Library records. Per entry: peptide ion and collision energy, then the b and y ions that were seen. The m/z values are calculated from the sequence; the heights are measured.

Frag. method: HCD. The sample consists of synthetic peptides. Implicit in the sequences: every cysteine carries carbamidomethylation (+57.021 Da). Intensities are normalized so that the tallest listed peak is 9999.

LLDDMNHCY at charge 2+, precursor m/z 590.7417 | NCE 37
m/z:182.081 | rel_int:3081 | label:y1
m/z:227.175 | rel_int:4519 | label:b2
m/z:342.112 | rel_int:5546 | label:y2
m/z:342.202 | rel_int:446 | label:b3
m/z:457.229 | rel_int:289 | label:b4
m/z:479.171 | rel_int:9999 | label:y3
m/z:593.214 | rel_int:2406 | label:y4
m/z:724.254 | rel_int:2009 | label:y5
m/z:839.281 | rel_int:2441 | label:y6
m/z:954.308 | rel_int:7636 | label:y7
m/z:1067.392 | rel_int:2851 | label:y8

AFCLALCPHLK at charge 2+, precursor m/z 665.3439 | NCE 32
m/z:147.113 | rel_int:1451 | label:y1
m/z:219.113 | rel_int:2086 | label:b2
m/z:260.197 | rel_int:1244 | label:y2
m/z:379.143 | rel_int:6899 | label:b3
m/z:397.256 | rel_int:1720 | label:y3
m/z:419.734 | rel_int:131 | label:y7^2+
m/z:492.228 | rel_int:836 | label:b4
m/z:494.309 | rel_int:6591 | label:y4
m/z:556.291 | rel_int:1633 | label:y9^2+
m/z:563.265 | rel_int:958 | label:b5
m/z:629.825 | rel_int:232 | label:y10^2+
m/z:654.339 | rel_int:3430 | label:y5
m/z:676.349 | rel_int:349 | label:b6
m/z:767.423 | rel_int:5351 | label:y6
m/z:838.460 | rel_int:9999 | label:y7
m/z:951.544 | rel_int:5497 | label:y8
m/z:1070.491 | rel_int:137 | label:b9
m/z:1111.575 | rel_int:3349 | label:y9

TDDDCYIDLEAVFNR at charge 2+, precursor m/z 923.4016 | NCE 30
m/z:175.119 | rel_int:628 | label:y1
m/z:217.082 | rel_int:1157 | label:b2
m/z:289.162 | rel_int:1058 | label:y2
m/z:332.109 | rel_int:950 | label:b3
m/z:436.230 | rel_int:4316 | label:y3
m/z:447.136 | rel_int:1644 | label:b4
m/z:535.299 | rel_int:1955 | label:y4
m/z:606.336 | rel_int:3610 | label:y5
m/z:607.166 | rel_int:1179 | label:b5
m/z:700.337 | rel_int:32 | label:y11^2+
m/z:735.378 | rel_int:3513 | label:y6
m/z:770.230 | rel_int:1556 | label:b6
m/z:848.462 | rel_int:3347 | label:y7
m/z:883.314 | rel_int:537 | label:b7
m/z:963.489 | rel_int:9999 | label:y8
m/z:998.341 | rel_int:547 | label:b8
m/z:1076.573 | rel_int:6796 | label:y9
m/z:1111.425 | rel_int:170 | label:b9
m/z:1239.637 | rel_int:3610 | label:y10
m/z:1311.505 | rel_int:94 | label:b11
m/z:1399.667 | rel_int:1131 | label:y11
m/z:1514.694 | rel_int:446 | label:y12
m/z:1629.721 | rel_int:296 | label:y13

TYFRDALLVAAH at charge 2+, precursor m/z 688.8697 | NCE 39
m/z:156.077 | rel_int:9999 | label:y1
m/z:227.114 | rel_int:2092 | label:y2
m/z:265.118 | rel_int:316 | label:b2
m/z:298.151 | rel_int:832 | label:y3
m/z:377.680 | rel_int:69 | label:b6^2+
m/z:397.219 | rel_int:205 | label:y4
m/z:412.187 | rel_int:52 | label:b3
m/z:434.222 | rel_int:81 | label:b7^2+
m/z:490.764 | rel_int:84 | label:b8^2+
m/z:510.303 | rel_int:71 | label:y5
m/z:540.298 | rel_int:97 | label:b9^2+
m/z:568.288 | rel_int:245 | label:b4
m/z:611.335 | rel_int:118 | label:b11^2+
m/z:683.315 | rel_int:473 | label:b5
m/z:754.352 | rel_int:496 | label:b6
m/z:867.436 | rel_int:1866 | label:b7
m/z:980.520 | rel_int:2499 | label:b8
m/z:1079.588 | rel_int:1052 | label:b9
m/z:1112.621 | rel_int:41 | label:y10
m/z:1150.625 | rel_int:1127 | label:b10
m/z:1221.663 | rel_int:417 | label:b11